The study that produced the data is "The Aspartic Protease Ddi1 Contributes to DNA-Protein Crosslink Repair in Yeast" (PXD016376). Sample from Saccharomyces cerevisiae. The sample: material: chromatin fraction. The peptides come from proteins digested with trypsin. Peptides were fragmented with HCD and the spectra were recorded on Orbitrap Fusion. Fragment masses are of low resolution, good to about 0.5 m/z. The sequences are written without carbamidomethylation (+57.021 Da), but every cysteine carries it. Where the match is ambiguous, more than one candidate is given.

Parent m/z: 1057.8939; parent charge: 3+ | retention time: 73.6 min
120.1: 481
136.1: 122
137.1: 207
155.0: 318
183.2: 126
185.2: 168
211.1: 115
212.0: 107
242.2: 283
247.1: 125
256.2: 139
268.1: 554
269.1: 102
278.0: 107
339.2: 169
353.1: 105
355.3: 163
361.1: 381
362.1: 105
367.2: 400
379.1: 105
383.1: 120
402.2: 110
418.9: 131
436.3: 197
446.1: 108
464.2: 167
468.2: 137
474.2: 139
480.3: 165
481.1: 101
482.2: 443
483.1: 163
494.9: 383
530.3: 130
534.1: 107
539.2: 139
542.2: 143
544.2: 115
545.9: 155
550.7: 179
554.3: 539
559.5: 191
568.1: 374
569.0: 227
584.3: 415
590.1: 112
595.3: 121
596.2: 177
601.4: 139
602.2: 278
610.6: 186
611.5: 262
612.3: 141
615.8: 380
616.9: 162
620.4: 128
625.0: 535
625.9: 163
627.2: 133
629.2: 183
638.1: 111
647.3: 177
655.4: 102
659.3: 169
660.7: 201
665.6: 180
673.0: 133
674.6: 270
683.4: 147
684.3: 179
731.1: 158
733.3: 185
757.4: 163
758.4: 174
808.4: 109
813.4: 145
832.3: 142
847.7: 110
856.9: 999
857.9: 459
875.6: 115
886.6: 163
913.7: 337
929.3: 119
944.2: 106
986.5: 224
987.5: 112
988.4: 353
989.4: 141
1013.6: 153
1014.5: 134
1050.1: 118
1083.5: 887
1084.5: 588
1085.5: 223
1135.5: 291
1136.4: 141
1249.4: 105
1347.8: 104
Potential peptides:
- TR[Label:13C(6)15N(4)]GGLTYNDFLVLPGLVDFPSSEVSLQTK[Label:13C(6)15N(2)] | 99%
Chemical formula: C131[13C]12H225N29[15N]6O45
Monoisotopic mass: 3170.6618 Da
Bonds covered: 12 of 28
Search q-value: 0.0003
Source protein: Inosine-5'-monophosphate dehydrogenase 3 (IMD3, P50095)
Taxon: Saccharomyces cerevisiae
Neutral mass: 3170.660 Da
Order not shown by the fragments: T1-R2, G3-T6, Y7-D9, V12-L13, P14-F19, S21-E23, S25-Q27
Marked peaks: immonium F 120.1, immonium Y 136.1, y1-H2O 137.1, y1 155.0, y2 256.2, b2 268.1, y3-NH3 367.2, y4-NH3 480.3, b9^2 494.9, b10^2 568.1, y5 584.3, b6 596.2, b11^2 625.0, y6 683.4, y15^2 or b15^2 808.4, y16^2 856.9, y9 986.5, y9 13C 987.5, b9 988.4, b9 13C 989.4, y10 1083.5, y10 13C 1084.5, b10 1135.5, b10 13C 1136.4